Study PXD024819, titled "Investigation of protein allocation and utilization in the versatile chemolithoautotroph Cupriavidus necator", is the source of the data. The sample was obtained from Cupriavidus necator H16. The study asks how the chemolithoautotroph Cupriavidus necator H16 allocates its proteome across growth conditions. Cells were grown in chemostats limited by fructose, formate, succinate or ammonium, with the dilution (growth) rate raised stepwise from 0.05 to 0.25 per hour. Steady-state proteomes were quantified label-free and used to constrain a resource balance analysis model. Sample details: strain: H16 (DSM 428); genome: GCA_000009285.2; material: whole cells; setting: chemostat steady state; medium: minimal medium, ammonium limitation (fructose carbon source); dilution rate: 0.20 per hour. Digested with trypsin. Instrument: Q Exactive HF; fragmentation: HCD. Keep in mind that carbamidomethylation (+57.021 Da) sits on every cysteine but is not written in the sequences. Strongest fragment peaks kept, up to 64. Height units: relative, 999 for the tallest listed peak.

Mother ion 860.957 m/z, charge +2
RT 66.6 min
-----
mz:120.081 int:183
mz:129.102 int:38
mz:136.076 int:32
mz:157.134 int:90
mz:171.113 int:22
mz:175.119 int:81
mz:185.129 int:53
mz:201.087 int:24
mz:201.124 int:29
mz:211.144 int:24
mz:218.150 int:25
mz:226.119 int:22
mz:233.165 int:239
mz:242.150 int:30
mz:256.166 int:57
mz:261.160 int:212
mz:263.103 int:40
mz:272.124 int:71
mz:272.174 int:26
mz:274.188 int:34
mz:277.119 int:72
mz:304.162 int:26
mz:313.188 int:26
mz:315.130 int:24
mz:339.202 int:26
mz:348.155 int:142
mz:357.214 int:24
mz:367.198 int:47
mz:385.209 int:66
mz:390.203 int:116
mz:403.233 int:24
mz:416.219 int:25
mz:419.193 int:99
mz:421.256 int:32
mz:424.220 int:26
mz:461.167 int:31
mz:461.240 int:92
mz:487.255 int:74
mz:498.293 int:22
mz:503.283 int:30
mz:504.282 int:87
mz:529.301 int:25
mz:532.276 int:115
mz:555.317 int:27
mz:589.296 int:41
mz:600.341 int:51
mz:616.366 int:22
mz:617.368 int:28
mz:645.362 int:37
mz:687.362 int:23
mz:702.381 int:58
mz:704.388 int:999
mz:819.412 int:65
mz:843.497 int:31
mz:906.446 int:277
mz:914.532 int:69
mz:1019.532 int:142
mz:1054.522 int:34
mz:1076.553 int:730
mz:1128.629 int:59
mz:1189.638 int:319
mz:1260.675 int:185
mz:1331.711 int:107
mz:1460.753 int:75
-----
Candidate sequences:
  LFEAALGISDPWFVR 99%
PTMs: none | Molecular formula: C83H121N19O21 | Share of listed intensity explained: 84% | Bonds covered: 12 of 14 | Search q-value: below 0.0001 | Measured neutral mass: 1719.899 Da
Fragment assignments: 704.388 y5+, 1076.553 y9+, 1189.638 y10+, 906.446 y7+, 233.165 a2+, 261.160 b2+, 1260.675 y11+, 120.081 imm. F, 348.155 int. FEA, 1019.532 y8+, 390.203 b3+, 532.276 b5+, 1331.711 y12+, 419.193 int. FEAA, 461.240 b4+, 157.134 int. AL-CO, 504.282 a5+, 175.119 y1+, 1460.753 y13+, 277.119 int. FE, 272.124 int. EAA, 385.209 int. EAAL, 819.412 y6+, 702.381 b7+, 256.166 int. AAL, 185.129 int. AL, 645.362 b6+, 274.188 y2+, 421.256 y3+, 242.150 int. ALG, 201.124 int. IS, 617.368 a6+, 313.188 int. AALG, 201.087 int. EA, 687.362 y5-NH3+, 171.113 int. LG